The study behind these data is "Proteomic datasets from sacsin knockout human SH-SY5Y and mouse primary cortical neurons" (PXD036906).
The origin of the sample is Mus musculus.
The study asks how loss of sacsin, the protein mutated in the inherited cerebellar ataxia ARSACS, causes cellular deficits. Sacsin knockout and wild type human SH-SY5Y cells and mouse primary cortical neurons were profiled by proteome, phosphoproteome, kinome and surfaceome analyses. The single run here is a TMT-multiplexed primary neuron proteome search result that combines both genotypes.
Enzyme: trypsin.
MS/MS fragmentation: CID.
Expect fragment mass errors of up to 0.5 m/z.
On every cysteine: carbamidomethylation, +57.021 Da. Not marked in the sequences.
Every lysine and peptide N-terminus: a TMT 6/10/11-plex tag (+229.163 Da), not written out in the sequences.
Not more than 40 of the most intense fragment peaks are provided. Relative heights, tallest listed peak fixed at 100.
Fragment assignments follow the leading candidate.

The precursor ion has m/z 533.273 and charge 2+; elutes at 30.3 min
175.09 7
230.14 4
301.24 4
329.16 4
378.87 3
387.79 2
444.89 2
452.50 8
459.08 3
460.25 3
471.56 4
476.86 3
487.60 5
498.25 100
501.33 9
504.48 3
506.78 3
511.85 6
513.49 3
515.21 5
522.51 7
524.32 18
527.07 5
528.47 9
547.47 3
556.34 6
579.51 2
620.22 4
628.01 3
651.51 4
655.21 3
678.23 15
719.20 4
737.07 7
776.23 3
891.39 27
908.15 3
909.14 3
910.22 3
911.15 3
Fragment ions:
| m/z | ion |
|---|---|
| 175.09 | y(1) |
| 301.24 | a(1) |
| 329.16 | b(1) |
| 460.25 | b(2) |
| 524.32 | p-H2O(2+) |
| 620.22 | b(3) |
| 776.23 | b(5) |
| 891.39 | b(6) |
Top candidate: VMCVGDR
Match probability: 95%
Modified residues: only the fixed ones
Monoisotopic mass: 1064.5310 Da
Intensity explained: 22%
Bond coverage: 5 of 6
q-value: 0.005
From protein: Ras-related protein Rab-24 (Rab24, P35290)
Organism: Mus musculus
Measured neutral mass: 1064.531 Da
Order taken from the database: V4-G5